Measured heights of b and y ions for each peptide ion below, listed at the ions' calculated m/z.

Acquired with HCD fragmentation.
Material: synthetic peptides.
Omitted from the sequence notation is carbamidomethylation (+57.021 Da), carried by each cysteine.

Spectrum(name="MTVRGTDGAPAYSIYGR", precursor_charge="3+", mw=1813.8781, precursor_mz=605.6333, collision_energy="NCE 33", msms=[
    (175.12, 37.5, "y1"),
    (232.14, 10.2, "y2"),
    (233.10, 5.4, "b2"),
    (332.16, 8.1, "b3"),
    (395.20, 30.3, "y3"),
    (463.74, 35.8, "y8^2"),
    (488.26, 6.4, "b4"),
    (508.29, 24.5, "y4"),
    (595.32, 80.7, "y5"),
    (646.33, 5.9, "b6"),
    (742.37, 11.0, "y14^2"),
    (758.38, 100.0, "y6"),
    (761.36, 30.0, "b7"),
    (818.38, 44.2, "b8"),
    (829.42, 53.6, "y7"),
    (842.43, 7.0, "y16^2"),
    (889.42, 94.1, "b9"),
    (926.47, 46.0, "y8"),
    (1057.51, 16.5, "b11")
])

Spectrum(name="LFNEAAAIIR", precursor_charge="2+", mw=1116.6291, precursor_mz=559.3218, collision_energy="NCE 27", msms=[
    (175.12, 4.9, "y1"),
    (261.16, 28.8, "b2"),
    (288.20, 6.6, "y2"),
    (372.22, 0.3, "y7^2"),
    (375.20, 9.8, "b3"),
    (401.29, 7.2, "y3"),
    (429.25, 5.8, "y8^2"),
    (472.32, 18.9, "y4"),
    (502.78, 7.0, "y9^2"),
    (504.25, 6.1, "b4"),
    (543.36, 37.3, "y5"),
    (575.28, 2.3, "b5"),
    (614.40, 49.7, "y6"),
    (646.32, 1.5, "b6"),
    (717.36, 1.0, "b7"),
    (743.44, 27.1, "y7"),
    (830.44, 0.7, "b8"),
    (857.48, 100.0, "y8"),
    (1004.55, 11.0, "y9")
])

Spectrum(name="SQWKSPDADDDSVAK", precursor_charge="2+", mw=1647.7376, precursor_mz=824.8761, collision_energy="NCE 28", msms=[
    (147.11, 15.3, "y1"),
    (216.10, 64.6, "b2"),
    (218.15, 25.9, "y2"),
    (402.18, 35.1, "b3"),
    (404.25, 18.3, "y4"),
    (530.27, 15.5, "b4"),
    (617.30, 49.6, "b5"),
    (717.33, 35.8, "y13^2"),
    (820.37, 15.8, "y8"),
    (1032.45, 100.0, "y10"),
    (1119.48, 97.9, "y11"),
    (1247.57, 31.2, "y12"),
    (1431.60, 13.5, "b13"),
    (1433.65, 20.4, "y13")
])